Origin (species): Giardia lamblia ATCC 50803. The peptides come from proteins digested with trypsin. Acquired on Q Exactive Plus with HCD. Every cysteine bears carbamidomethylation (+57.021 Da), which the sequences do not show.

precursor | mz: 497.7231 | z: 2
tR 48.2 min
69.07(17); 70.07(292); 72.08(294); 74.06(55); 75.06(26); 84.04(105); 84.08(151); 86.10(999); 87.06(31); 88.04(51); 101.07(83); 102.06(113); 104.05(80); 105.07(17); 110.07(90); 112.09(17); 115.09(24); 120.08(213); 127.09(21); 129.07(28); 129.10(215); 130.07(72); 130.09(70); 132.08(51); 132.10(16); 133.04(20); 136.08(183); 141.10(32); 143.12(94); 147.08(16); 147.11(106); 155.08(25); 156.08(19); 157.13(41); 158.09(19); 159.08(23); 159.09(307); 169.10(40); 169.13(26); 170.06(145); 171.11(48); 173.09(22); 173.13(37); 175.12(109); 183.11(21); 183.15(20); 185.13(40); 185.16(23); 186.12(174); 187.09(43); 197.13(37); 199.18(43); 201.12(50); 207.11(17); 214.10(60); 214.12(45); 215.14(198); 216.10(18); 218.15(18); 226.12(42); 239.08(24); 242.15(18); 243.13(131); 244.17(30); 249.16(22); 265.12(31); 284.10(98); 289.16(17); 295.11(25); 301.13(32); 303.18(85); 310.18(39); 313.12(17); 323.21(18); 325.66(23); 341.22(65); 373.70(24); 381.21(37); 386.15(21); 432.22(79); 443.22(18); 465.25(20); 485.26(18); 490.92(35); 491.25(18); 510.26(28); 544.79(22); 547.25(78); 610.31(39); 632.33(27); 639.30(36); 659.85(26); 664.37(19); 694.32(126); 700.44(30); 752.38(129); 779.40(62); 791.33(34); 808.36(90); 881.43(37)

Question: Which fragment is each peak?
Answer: 175.12 (y1), 303.18 (y2), 432.22 (y3), 547.25 (y4), 694.32 (y5), 808.36 (y6), 301.13 (b2), 158.09 (y1-NH3), 265.12 (y4-H2O^2), 791.33 (y6-NH3), 284.10 (b2-NH3), 84.04 (immonium E-H2O), 87.06 (immonium N), 88.04 (immonium D), 101.07 (immonium Q), 102.06 (immonium E), 112.09 (immonium R-NH3), 120.08 (immonium F), 159.09 (immonium W)

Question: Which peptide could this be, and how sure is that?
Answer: WNFDEQR [high, 99%]
Apparently also in the isolation window: LELEEAYK (2+, m/z 497.76): 147.11 (y1), 243.13 (b2), 310.18 (y2), 381.21 (y3), 485.26 (b4), 510.26 (y4), 639.30 (y5), 752.38 (y6), 881.43 (y7)